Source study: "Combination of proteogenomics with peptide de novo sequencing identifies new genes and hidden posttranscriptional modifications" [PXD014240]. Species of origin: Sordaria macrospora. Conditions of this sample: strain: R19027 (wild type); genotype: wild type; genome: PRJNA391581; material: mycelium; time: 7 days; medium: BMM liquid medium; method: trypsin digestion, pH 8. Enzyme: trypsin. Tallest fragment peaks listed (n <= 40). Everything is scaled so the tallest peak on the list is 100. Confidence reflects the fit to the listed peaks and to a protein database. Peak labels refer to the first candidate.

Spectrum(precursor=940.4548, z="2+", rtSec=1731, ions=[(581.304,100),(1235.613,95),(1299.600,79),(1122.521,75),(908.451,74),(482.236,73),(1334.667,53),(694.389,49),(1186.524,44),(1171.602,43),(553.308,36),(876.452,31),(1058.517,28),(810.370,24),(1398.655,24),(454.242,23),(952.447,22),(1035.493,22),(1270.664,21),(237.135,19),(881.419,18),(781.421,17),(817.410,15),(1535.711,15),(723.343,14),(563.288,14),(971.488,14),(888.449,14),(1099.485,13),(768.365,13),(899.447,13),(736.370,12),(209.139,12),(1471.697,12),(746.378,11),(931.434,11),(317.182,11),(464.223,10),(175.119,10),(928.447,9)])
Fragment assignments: 581.304: b6, 1299.600: y13, 1122.521: y12-64, 908.451: precursor-64^2, 482.236: b5, 1334.667: y14-64, 694.389: b7, 1186.524: y12, 553.308: a6, 810.370: y8, 1398.655: y14, 454.242: a5, 952.447: y10, 1035.493: y11-64, 237.135: int. VH, 881.419: y9, 781.421: b8, 817.410: y9-64, 1535.711: y15, 723.343: y7, 563.288: b6-18, 888.449: y10-64, 1099.485: y11, 768.365: y15^2, 736.370: y15-64^2, 209.139: int. VH-28, 746.378: y8-64, 931.434: precursor-18^2, 464.223: b5-18, 175.119: y1, 928.447: b9
Putative peptide: STGVHVLSM[Oxidation]AASGSSGM[Oxidation]LR
Probability: 99%
Other possibilities: none in contention
Modifications: oxidation on M9 and oxidation on M17 | Chemical formula: C75H130N24O28S2 | Explained intensity: 78% | Bonds covered: 10 of 18 | Protein: Fruit body lectin homologue (tap1, Q50IV4) | Taxon: Sordaria macrospora | Order taken from the database: S1-V4, G13-L18